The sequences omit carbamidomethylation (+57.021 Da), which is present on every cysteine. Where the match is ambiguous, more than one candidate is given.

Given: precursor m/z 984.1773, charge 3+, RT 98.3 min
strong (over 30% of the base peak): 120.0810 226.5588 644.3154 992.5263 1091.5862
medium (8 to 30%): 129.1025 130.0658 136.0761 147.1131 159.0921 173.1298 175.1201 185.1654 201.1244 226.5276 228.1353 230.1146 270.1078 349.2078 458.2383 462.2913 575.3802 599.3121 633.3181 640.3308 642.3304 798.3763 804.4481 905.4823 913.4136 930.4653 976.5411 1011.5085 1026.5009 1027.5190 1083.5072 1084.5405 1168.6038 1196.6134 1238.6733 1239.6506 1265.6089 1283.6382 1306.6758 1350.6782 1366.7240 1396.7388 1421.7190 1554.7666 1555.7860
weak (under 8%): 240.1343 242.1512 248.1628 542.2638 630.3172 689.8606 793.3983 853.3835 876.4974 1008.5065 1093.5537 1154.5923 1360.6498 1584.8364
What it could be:
* DRSVWPGDLGISLSTQFVSTNDIITTK	almost certain, 99%
Modified residues: none
Chemical formula: C130H208N34O44
Theoretical neutral mass: 2949.5084 Da
Error: +0.6 ppm
Neutral mass: 2949.510 Da
Order taken from the database: D1-V4, P6-G7, S14-T15, N21-D22
Ions assigned:
120.08: immonium F
129.10: y1-18
147.11: y1
159.09: immonium W
173.13: int(IS-28)
201.12: int(IS)
230.11: int(TQ)
248.16: y2
270.11: int(PGD)
349.21: y3
458.24: b4
462.29: y4
542.26: b10^2
575.38: y5
633.32: b12-18^2
642.33: b12^2
644.32: b5
689.86: b13-18^2
798.38: b7
804.45: y7
905.48: y8
913.41: b8
930.47: b17^2
992.53: y9
1008.51: b9-18
1026.50: b9
1083.51: b10
1091.59: y10
1168.60: a11
1196.61: b11
1238.67: y11
1265.61: b12-18
1283.64: b12
1366.72: y12
1396.74: b13

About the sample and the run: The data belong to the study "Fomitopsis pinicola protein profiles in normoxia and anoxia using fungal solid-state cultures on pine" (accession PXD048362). This one is from Fomitopsis pinicola. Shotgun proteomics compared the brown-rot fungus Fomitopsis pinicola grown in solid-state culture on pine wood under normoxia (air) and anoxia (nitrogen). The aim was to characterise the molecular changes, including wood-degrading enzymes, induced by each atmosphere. Cleaved with trypsin. Spectra from Orbitrap Exploris 480.